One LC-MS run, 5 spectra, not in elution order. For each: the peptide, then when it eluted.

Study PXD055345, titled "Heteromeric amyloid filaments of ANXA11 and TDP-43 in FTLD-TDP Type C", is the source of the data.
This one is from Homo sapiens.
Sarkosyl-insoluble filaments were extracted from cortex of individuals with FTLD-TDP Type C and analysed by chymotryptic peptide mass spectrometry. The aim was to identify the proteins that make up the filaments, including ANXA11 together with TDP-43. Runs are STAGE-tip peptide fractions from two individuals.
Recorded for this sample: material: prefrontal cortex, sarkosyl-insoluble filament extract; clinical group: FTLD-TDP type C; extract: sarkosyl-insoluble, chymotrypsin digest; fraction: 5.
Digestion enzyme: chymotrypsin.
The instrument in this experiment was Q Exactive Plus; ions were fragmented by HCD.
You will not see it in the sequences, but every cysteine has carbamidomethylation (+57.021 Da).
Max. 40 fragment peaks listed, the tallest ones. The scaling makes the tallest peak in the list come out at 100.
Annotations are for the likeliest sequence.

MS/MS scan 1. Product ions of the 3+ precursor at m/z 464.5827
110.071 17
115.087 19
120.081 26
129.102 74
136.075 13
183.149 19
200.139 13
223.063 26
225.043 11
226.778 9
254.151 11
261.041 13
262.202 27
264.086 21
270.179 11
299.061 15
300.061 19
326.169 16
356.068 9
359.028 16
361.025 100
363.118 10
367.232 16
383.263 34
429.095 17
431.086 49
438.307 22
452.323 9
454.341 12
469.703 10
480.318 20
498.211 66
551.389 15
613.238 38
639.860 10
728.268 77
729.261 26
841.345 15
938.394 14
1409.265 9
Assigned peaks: y5 728.268; y3 498.211; y4 613.238; internal PLN[Deamidated] 326.169; b5 551.389; y6 841.345; y7 938.394; imm Y 136.075; b4 454.341; y7^2 469.703; internal KLLP 452.323
Best hit: VKLLPLN[Deamidated]DCRY (confident)
tR = 76.9 min

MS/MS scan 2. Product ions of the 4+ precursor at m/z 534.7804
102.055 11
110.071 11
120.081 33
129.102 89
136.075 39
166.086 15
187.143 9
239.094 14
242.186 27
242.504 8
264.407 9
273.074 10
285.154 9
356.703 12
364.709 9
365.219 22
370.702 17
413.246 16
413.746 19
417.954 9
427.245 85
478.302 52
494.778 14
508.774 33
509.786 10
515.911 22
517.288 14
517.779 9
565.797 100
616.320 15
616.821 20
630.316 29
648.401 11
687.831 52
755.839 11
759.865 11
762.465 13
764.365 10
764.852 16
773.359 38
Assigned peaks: b9^2 565.797; b7^2 427.245; y4 478.302; b11^2 687.831; imm Y 136.075; b13^2 773.359; imm F 120.081; b8^2 508.774; b10^2 630.316; internal IK 242.186; y3 365.219; b13^3 515.911; b6^2 370.702; b13-NH3^2 764.852; y1 166.086; imm E 102.055; y6 648.401; b13-H2O^2 764.365; internal NGI 285.154
Best hit: RRGPCIIYNEDNGIIKAF (confident)
tR = 86.8 min

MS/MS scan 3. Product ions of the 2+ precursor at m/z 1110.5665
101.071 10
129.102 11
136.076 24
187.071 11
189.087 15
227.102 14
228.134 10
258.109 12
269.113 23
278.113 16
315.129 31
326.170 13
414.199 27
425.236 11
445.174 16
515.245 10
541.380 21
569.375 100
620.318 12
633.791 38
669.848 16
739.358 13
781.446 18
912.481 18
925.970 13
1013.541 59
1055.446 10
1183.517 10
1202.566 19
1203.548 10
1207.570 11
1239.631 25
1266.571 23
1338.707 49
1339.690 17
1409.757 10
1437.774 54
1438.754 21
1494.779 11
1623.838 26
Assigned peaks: b5 569.375; b9 1013.541; b13 1437.774; b12 1338.707; internal GEQ 315.129; b15 1623.838; b11 1239.631; imm Y 136.076; y2 269.113; a5 541.380; b8 912.481; b7 781.446; internal PN[Deamidated]MT 445.174; b12^2 669.848; internal TS 189.087; internal PE 227.102; internal PEV 326.170; b17^2 925.970; b11^2 620.318; b14 1494.779; internal GE 187.071; y11 1207.570; internal LVPN[Deamidated] 425.236; imm Q 101.071; internal QV 228.134
Best hit: SIRLVPN[Deamidated]MTPEVVGEQVTSY (confident)
tR = 95.7 min

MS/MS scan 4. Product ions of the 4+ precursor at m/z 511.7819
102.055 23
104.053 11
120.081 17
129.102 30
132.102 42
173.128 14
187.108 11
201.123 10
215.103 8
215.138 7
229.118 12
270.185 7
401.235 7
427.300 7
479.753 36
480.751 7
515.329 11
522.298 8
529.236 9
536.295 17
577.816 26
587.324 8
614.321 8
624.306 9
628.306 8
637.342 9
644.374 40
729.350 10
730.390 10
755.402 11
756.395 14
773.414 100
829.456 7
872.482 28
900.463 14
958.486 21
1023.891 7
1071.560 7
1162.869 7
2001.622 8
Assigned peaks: y6 773.414; y1 132.102; y5 644.374; b9^2 479.753; b2^2 129.102; y7 872.482; b11-H2O^2 577.816; imm E 102.055; b10^2 536.295; b16^2 900.463; internal TV-CO 173.128; internal VE 229.118; internal DV-CO 187.108; imm M 104.053; y4 515.329; y6-H2O 755.402; internal TV 201.123; b7 730.390; internal EERN 529.236; internal DV 215.103; internal LT 215.138; b8 829.456; b4 427.300
Best hit: KKVAGMDVELTVEERNLL (confident)
tR = 89.6 min

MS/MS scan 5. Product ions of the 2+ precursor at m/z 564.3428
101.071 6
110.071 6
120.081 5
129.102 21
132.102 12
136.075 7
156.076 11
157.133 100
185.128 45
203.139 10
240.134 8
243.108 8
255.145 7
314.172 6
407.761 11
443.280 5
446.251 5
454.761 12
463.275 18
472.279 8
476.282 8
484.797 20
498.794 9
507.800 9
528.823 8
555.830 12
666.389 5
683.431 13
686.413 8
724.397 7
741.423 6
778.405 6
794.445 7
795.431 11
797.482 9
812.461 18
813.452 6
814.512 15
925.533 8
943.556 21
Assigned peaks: a2 157.133; b2 185.128; y8 943.556; b8^2 463.275; y7 814.512; y1 132.102; precursor-NH3^2 555.830; b8-NH3^2 454.761; y7^2 407.761; y2 203.139; b9^2 498.794; b7 797.482; y6 686.413; y9^2 528.823; y8^2 472.279; internal NQ 243.108; b3 314.172; imm Q 101.071
Best hit: ALEKKLNQAL (confident)
tR = 40.0 min